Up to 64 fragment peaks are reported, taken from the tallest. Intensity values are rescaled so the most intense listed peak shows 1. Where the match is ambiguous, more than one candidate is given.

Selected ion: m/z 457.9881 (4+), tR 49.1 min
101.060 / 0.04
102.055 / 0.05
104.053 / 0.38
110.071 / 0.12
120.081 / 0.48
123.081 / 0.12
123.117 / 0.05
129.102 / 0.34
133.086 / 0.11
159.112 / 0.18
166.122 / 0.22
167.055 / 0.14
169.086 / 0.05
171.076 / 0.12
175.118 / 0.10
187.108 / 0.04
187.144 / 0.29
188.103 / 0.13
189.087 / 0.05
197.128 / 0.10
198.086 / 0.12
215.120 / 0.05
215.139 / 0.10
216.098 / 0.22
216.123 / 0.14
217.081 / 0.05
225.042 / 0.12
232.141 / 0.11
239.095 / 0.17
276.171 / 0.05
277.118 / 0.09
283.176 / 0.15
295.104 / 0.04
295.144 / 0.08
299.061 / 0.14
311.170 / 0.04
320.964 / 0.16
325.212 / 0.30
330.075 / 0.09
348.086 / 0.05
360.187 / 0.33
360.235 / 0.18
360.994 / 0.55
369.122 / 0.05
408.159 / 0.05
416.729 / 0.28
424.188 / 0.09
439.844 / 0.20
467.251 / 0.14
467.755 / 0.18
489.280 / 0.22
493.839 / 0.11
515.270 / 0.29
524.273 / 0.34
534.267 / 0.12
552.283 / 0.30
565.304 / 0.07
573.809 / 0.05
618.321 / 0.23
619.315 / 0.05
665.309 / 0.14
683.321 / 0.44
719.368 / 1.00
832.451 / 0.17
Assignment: KFFEMVNTITEEKGR 99%
Modified residues: none
Theoretical neutral mass: 1827.9189 Da
Precursor mass error: +2.4 ppm
From protein: Mitogen-activated protein kinase kinase kinase 5 (MAP3K5, Q99683)
Location: 645-659
Measured neutral mass: 1827.923 Da
Peak annotations: 102.055 (immonium E); 104.053 (immonium M); 120.081 (immonium F); 175.118 (y(1)+); 187.144 (internal-TI-CO); 188.103 (internal-NT-CO); 197.128 (internal-TI-H2O); 198.086 (internal-NT-H2O); 215.139 (internal-TI); 216.098 (internal-NT); 232.141 (y(2)+); 276.171 (b(2)+); 277.118 (internal-FE); 295.144 (internal-FF); 360.187 (y(6)++); 360.235 (y(3)+); 408.159 (internal-FEM); 416.729 (y(7)++); 424.188 (internal-FFE); 467.251 (y(8)++); 489.280 (y(4)+); 515.270 (y(9)-H2O++); 524.273 (y(9)++); 534.267 (b(4)-H2O+); 552.283 (b(4)+); 573.809 (y(10)++); 618.321 (y(5)+); 665.309 (b(5)-H2O+); 683.321 (b(5)+); 719.368 (y(6)+); 832.451 (y(7)+)

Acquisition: The sample comes from Homo sapiens. Sample details: tag: TAP. Protein cleavage by trypsin. The data were collected using HCD fragmentation.